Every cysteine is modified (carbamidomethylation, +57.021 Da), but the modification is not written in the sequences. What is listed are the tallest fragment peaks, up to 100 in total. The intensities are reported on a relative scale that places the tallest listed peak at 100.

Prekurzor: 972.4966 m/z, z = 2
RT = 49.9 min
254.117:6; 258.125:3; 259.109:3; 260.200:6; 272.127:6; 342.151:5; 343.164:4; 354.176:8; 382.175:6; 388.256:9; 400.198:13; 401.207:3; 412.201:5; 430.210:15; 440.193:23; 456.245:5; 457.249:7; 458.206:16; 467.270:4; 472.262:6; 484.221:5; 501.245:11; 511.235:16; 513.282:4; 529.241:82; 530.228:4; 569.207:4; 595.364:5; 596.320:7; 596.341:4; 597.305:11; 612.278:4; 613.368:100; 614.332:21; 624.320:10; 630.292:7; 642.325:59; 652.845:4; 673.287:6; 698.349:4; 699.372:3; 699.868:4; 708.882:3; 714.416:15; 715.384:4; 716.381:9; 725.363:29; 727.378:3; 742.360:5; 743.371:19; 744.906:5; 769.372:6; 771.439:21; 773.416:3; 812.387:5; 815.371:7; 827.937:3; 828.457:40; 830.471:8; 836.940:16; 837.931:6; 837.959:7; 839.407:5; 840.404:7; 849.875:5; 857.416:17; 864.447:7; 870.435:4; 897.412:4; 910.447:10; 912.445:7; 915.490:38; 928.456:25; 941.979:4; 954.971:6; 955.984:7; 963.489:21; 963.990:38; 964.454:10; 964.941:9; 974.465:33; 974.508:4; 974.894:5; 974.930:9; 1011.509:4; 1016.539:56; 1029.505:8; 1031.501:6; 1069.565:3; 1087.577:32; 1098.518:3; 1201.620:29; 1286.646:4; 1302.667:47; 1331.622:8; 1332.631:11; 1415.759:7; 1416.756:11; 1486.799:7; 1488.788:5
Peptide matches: none found

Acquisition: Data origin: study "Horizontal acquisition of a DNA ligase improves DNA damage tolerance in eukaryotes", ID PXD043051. Sample species: Adineta vaga. Conditions of this sample: material: whole animal soluble protein extract. Peptides were produced with trypsin as the protease. The instrument was timsTOF Pro.